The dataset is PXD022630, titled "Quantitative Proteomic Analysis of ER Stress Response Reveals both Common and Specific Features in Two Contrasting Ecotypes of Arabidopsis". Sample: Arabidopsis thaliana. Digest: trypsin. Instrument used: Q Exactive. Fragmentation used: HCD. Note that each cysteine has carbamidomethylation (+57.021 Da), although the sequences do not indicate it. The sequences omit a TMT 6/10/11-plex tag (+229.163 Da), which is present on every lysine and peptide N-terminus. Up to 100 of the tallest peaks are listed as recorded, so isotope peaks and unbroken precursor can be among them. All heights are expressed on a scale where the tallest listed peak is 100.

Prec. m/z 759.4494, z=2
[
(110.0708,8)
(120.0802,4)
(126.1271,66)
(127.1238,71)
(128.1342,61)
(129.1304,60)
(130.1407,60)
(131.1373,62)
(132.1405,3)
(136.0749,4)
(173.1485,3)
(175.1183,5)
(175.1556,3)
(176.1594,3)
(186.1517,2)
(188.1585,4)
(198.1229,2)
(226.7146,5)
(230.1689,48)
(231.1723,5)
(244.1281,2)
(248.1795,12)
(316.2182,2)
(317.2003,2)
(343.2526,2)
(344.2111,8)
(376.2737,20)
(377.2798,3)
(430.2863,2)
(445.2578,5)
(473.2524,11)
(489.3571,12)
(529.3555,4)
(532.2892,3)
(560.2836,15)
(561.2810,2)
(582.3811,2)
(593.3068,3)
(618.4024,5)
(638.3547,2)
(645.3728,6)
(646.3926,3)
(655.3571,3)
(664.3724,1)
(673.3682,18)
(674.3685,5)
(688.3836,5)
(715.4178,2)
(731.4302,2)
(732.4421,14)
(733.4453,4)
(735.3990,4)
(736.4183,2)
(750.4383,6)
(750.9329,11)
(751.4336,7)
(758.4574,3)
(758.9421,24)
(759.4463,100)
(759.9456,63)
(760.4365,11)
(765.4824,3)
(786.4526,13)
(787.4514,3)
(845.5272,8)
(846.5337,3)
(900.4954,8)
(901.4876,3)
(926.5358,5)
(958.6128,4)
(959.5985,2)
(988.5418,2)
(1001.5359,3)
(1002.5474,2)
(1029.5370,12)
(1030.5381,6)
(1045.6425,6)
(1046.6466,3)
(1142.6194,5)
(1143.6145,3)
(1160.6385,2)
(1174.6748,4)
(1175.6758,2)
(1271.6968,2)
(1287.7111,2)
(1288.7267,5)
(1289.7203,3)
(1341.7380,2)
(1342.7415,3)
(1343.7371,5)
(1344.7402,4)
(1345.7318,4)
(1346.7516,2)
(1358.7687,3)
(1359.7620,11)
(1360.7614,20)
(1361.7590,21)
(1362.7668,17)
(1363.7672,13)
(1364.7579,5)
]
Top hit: NESLINELK (99%)
Elemental formula: C61[13C]8H118N14[15N]2O21; Calculated mass: 1516.8867 Da; Precursor error: -1.6 ppm; Bond coverage: 8 of 8; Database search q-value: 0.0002
Fragment matches: 376.2737 is y1+; 489.3571 is y2+; 618.4024 is y3+; 732.4421 is y4+; 845.5272 is y5+; 958.6128 is y6+; 1045.6425 is y7+; 1174.6748 is y8+; 344.2111 is b1+; 473.2524 is b2+; 560.2836 is b3+; 673.3682 is b4+; 786.4526 is b5+; 900.4954 is b6+; 1029.5370 is b7+; 1142.6194 is b8+; 715.4178 is y4-NH3+; 655.3571 is b4-H2O+; 316.2182 is a1+; 445.2578 is a2+; 532.2892 is a3+; 645.3728 is a4+; 758.4574 is a5+; 1001.5359 is a7+; 750.4383 is precursor-H2O++; 750.9329 is precursor-NH3++; 759.4463 is precursor++; 230.1689 is tag ion; 126.1271 is tag reporter; 127.1238 is tag reporter; 128.1342 is tag reporter; 129.1304 is tag reporter; 130.1407 is tag reporter; 131.1373 is tag reporter; 132.1405 is tag reporter M+1; 231.1723 is tag ion M+1; 377.2798 is y1+ M+1; 561.2810 is b3+ M+1; 674.3685 is b4+ M+1; 733.4453 is y4+ M+1; 751.4336 is precursor-NH3++ M+1; 759.9456 is precursor++ M+1; 760.4365 is precursor++ M+2; 787.4514 is b5+ M+1; 846.5337 is y5+ M+1; 901.4876 is b6+ M+1; 1002.5474 is a7+ M+1; 1030.5381 is b7+ M+1; 1046.6466 is y7+ M+1; 1143.6145 is b8+ M+1; 1175.6758 is y8+ M+1